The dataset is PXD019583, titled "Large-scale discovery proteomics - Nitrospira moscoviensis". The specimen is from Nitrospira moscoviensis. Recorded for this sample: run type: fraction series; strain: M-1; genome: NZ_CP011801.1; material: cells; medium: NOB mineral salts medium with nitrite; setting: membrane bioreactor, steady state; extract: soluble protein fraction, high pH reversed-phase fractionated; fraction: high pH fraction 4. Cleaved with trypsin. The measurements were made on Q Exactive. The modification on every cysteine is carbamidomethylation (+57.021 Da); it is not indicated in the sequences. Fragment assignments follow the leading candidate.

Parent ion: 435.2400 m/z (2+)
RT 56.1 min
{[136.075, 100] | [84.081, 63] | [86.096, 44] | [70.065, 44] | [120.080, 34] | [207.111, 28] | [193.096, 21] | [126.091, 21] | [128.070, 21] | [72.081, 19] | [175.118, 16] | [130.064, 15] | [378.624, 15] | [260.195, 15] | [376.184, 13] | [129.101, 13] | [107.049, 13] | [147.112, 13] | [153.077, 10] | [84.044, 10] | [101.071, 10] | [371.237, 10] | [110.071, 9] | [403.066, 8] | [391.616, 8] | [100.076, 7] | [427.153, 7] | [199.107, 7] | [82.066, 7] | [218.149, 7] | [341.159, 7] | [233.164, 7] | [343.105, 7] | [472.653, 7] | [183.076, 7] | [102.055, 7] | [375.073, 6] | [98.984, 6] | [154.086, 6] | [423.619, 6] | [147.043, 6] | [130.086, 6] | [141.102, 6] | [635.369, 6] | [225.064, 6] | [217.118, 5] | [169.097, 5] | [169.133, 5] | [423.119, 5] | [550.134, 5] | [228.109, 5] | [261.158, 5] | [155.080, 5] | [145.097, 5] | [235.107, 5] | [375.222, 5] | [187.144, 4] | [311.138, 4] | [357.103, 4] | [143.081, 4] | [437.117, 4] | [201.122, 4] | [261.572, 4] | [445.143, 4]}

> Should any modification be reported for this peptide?
No, nothing to report.

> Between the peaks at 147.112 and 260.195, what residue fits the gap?
Difference 113.083, in line with leucine or isoleucine (L/I) (residue mass 113.084).

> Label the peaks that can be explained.
84.081 (imm K-NH3); 86.096 (imm L/I); 120.080 (imm F); 129.101 (y(1)-H2O); 130.086 (y(1)-NH3); 136.075 (imm Y); 147.112 (y(1)); 207.111 (a(2)); 235.107 (b(2)); 260.195 (y(2)); 375.222 (y(3)); 376.184 (FID internal); 635.369 (y(5))

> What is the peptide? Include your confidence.
AYFIDLK (confidence 0.90)

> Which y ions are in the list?
y1, y2, y3 and y5.